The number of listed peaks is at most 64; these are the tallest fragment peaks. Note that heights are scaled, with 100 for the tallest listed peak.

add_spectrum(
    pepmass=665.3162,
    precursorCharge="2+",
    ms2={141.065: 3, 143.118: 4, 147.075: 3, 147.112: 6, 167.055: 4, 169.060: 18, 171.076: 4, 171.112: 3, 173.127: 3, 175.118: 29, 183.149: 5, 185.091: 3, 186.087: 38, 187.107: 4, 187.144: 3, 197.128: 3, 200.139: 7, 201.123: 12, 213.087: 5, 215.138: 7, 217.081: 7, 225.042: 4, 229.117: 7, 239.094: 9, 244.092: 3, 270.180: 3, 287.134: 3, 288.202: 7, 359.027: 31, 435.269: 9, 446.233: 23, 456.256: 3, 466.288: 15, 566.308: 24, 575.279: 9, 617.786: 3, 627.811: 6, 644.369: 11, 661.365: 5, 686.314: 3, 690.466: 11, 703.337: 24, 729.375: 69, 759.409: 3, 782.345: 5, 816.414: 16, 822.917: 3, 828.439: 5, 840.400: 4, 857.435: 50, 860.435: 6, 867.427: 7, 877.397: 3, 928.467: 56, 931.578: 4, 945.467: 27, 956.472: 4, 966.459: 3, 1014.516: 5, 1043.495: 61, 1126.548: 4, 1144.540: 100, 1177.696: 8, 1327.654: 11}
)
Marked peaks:
ion	m/z
b2-NH3+	169.060
y1+	175.118
b2+	186.087
int TD	217.081
b3+	287.134
y2+	288.202
y3+	435.269
y4+	566.308
y5+	729.375
y6-NH3+	840.400
y6+	857.435
y7+	928.467
y8+	1043.495
y9+	1144.540
Candidate: GQTDAQYMFLR
Confidence: firm, 99%
Mass error: -0.4 ppm | Share of listed intensity explained: 57% | Bond coverage: 9 of 10 | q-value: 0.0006 | Protein's organism: Homo sapiens | Observed mass: 1328.618 Da

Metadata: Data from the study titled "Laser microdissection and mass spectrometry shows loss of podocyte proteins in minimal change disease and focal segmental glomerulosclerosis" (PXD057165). The sample originates from Homo sapiens. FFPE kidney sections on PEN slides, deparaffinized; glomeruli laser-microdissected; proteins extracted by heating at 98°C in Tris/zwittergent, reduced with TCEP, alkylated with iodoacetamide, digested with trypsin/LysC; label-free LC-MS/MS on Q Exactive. Sample details: material: kidney glomeruli (laser-microdissected, FFPE biopsy); clinical group: control (time zero kidney transplant). The enzyme used for digestion was trypsin. The experiment used Q Exactive as its mass spectrometer.